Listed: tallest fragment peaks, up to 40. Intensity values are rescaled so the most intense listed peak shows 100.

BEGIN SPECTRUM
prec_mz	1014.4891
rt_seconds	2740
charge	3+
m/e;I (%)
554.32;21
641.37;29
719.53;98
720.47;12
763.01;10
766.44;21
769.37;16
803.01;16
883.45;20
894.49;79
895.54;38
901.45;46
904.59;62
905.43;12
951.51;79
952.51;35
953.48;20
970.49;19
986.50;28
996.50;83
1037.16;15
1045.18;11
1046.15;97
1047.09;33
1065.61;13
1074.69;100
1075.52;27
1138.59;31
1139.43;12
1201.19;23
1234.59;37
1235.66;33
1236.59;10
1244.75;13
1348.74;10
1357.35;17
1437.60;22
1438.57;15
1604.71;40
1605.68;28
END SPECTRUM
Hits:
  [TMTpro]-GFSGLQGP[Oxidation]P[Oxidation]GP[Oxidation]P[Oxidation]GSP[Oxidation]GEQGPSGASGPAGPR, probability 0.40
Measured neutral mass: 3040.445 Da
Peak assignments:
y24^2+: 1074.69
y16^2+: 719.53
y23^2+: 1046.15
b6: 894.49
b7: 951.51
y20^2+: 904.59
b14: 1604.71
b6 13C: 895.54
b10: 1234.59
b10 13C: 1235.66
y13: 1138.59
y7: 641.37
b14 13C: 1605.68
b23^2+: 1201.19
y16: 1437.60
y6: 554.32
b5: 766.44
y11: 953.48
b27^2+: 1357.35
b14^2+: 803.01
y9: 769.37
y16 13C: 1438.57
y23-18^2+: 1037.16
b24^2+: 1244.75
y24-18^2+: 1065.61
y13 13C: 1139.43
b19^2+: 1045.18
y17^2+: 763.01

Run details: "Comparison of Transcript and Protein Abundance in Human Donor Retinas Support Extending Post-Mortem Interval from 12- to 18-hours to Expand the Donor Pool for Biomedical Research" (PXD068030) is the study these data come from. Sample species: Homo sapiens. Enzymatic digestion was performed using trypsin. Spectra were acquired by CID fragmentation; the instrument was Orbitrap Eclipse. MS2 resolution: low (0.5 m/z tolerance).